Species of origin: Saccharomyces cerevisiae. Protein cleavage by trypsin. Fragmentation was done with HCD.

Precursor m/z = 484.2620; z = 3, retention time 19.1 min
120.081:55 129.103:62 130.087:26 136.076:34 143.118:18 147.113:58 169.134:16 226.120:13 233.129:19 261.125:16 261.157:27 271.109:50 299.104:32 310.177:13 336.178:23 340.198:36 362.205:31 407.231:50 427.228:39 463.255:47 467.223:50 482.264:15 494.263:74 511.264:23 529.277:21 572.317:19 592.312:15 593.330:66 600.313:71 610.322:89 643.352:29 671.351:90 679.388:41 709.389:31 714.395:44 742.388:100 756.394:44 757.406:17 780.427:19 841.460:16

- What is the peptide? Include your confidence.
  * SRPSTAAAVFTTNK	very strong, 99%

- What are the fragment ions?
  120.081  immonium F
129.103  y1-18
130.087  y1-17
147.113  y1
261.157  y2
336.178  b7^2
362.205  y3
463.255  y4
511.264  b5-18
529.277  b5
572.317  a6
592.312  y5-18
600.313  b6
610.322  y5
643.352  a7
671.351  b7
709.389  y6
714.395  a8
742.388  b8
780.427  y7
841.460  b9

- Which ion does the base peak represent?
  m/z 742.388 is identified as b8, representing the first 8 residues (SRPSTAAA), charge 1+.

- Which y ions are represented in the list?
  y1, y2, y3, y4, y5, y6 and y7.